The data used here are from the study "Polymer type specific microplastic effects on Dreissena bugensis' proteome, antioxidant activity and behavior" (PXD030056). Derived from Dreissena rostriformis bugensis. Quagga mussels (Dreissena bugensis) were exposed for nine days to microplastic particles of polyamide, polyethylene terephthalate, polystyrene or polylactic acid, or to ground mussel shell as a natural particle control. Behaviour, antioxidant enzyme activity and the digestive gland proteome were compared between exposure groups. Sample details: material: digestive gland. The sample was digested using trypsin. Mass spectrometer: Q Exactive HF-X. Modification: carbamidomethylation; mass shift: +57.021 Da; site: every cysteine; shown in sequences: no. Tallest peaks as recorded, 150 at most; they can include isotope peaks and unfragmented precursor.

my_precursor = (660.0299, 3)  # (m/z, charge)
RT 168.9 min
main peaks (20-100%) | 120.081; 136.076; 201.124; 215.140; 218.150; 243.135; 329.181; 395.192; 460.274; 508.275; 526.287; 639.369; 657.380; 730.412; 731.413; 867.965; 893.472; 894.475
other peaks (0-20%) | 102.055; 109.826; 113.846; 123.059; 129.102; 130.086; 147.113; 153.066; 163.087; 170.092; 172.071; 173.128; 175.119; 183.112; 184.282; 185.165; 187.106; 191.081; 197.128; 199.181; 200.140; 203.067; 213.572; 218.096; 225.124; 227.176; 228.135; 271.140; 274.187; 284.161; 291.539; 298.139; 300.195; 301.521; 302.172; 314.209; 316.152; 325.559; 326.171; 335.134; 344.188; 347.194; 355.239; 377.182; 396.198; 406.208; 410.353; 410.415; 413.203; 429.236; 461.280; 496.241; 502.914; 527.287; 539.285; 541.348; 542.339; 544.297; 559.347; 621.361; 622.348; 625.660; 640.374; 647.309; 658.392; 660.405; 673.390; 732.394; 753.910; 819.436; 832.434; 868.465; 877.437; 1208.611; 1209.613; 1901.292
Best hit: ELTSILISDLYGNVLEAK
Certainty: 99%
Modifications: none
Elemental formula: C89H148N20O30
Backbone bonds with an ion: 13 of 17
From protein: Programmed cell death protein 4 (DPMN_027313, A0A9D4LV15)
Location: 104-121
Measured neutral mass: 1977.068 Da
Labelled peaks: 102.06 = a1; 129.10 = y1-H2O; 130.09 = y1-NH3; 136.08 = Imm-Y; 147.11 = y1; 172.07 = internal GN; 199.18 = internal IL-CO; 200.14 = y2-H2O; 201.12 = y2-NH3; 203.07 = internal SD; 215.14 = a2; 218.15 = y2; 225.12 = b2-H2O; 227.18 = internal IL; 243.14 = b2; 271.14 = internal GNV; 284.16 = internal LTS-H2O; 298.14 = internal ISD-H2O; 302.17 = internal LTS; 314.21 = internal SIL; 316.15 = internal ISD; 326.17 = b3-H2O; 329.18 = y3-H2O; 335.13 = internal YGN; 344.19 = b3; 347.19 = y3; 413.20 = b4-H2O; 429.24 = internal LISD; 460.27 = y4; 461.28 = y4 M+1; 526.29 = b5-H2O; 527.29 = b5-H2O M+1; 544.30 = b5; 559.35 = y5; 639.37 = b6-H2O; 640.37 = b6-H2O M+1; 657.38 = b6; 673.39 = y6; 730.41 = y7; 731.41 = y7 M+1; 893.47 = y8; 894.48 = y8 M+1; 1208.61 = y11; 1209.61 = y11 M+1